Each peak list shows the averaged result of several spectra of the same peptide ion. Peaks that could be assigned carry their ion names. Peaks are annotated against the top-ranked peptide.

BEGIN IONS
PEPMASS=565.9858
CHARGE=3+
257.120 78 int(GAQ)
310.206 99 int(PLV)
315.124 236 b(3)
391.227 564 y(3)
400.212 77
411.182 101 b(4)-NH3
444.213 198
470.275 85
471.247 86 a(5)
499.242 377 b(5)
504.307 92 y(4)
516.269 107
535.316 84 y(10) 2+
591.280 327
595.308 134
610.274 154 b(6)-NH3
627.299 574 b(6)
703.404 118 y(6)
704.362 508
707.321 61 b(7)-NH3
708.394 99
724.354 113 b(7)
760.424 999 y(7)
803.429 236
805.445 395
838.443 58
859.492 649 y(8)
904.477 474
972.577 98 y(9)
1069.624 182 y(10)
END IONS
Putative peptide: AQDLAQPLVGAQIPFK (confidence 0.99)
Mods: none
Theoretical neutral mass: 1694.9356 Da
Explained intensity: 63%
Order not shown by the fragments: A1-D3, L4-A5, A11-Q12, P14-K16

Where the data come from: Taxon: Zea mays. Spectra were acquired by CID fragmentation.